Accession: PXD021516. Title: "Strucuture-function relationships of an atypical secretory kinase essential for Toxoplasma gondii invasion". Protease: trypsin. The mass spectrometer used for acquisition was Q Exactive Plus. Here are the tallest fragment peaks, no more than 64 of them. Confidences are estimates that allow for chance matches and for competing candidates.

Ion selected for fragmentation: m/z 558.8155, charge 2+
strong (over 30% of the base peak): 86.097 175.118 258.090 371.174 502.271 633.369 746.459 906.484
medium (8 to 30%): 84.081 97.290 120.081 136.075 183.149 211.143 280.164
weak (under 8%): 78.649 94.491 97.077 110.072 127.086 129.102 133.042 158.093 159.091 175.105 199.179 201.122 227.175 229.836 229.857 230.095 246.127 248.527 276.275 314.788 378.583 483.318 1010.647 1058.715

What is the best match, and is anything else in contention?
1. LPC[+57.0215]LPLFTR (99%)

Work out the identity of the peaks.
[(175.118, "y1"), (633.369, "y5"), (746.459, "y6"), (906.484, "y7"), (502.271, "y8^2"), (211.143, "b2"), (371.174, "b3"), (158.093, "y1-NH3"), (183.149, "a2"), (230.095, "int(PC[+57.0215]-CO)"), (258.090, "int(PC[+57.0215])"), (86.097, "imm L/I"), (120.081, "imm F"), (133.042, "imm C(cam)")]

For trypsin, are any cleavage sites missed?
It has none.

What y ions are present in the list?
y1, y5, y6, y7 and y8.

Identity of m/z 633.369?
m/z: 633.369 | Ion: y5 | Description: the last 5 residues (PLFTR), charge 1+